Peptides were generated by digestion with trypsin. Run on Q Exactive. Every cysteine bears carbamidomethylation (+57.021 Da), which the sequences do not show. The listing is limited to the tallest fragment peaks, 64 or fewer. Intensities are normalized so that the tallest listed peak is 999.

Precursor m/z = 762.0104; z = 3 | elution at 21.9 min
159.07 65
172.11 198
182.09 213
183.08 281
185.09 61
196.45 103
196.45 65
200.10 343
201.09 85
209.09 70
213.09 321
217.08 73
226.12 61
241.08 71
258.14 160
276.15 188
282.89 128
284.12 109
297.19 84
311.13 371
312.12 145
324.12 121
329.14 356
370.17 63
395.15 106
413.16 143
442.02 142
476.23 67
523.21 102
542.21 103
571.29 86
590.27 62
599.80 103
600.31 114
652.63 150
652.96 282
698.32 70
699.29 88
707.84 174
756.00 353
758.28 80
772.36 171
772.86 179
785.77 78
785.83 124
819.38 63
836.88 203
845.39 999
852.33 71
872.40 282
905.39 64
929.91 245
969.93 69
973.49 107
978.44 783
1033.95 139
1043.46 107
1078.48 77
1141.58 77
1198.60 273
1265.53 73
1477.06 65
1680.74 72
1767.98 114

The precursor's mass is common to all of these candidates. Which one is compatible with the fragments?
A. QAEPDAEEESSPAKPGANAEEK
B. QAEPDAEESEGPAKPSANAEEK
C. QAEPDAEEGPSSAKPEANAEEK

The answer is QAEPDAEESEGPAKPSANAEEK, option B.

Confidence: high
Fragment annotation:
- y_2, 276.15
- y_4, 476.23
- y_5, 590.27
- y_8, 845.39
- y_9, 973.49
- y_11, 1141.58
- y_11²⁺, 571.29
- y_12, 1198.60
- y_12²⁺, 599.80
- y_14²⁺, 707.84
- y_15²⁺, 772.36
- y_16²⁺, 836.88
- y_17²⁺, 872.40
- y_18²⁺, 929.91
- y_19²⁺, 978.44
- y_19³⁺, 652.63
- y_21²⁺, 1078.48
- b_2, 200.10
- b_3, 329.14
- y_2-H2O, 258.14
- y_19-NH3²⁺, 969.93
- y_20-H2O²⁺, 1033.95
- b_2-H2O, 182.09
- b_2-NH3, 183.08
- b_3-H2O, 311.13
- b_3-NH3, 312.12
- b_5-H2O, 523.21
- b_8-H2O, 852.33
- a_2, 172.11
- p-H2O³⁺, 756.00
- SA internal, 159.07
- PS internal, 185.09
- AE internal, 201.09
- PD internal, 213.09
- ES internal, 217.08
- GPA internal, 226.12
- PDA internal, 284.12
- PAK internal, 297.19
- PSAN internal, 370.17
- AEPD internal, 413.16
- PDAEE internal, 542.21
- y_12²⁺+i, 600.31
- y_19³⁺+i, 652.96
- y_15²⁺+i, 772.86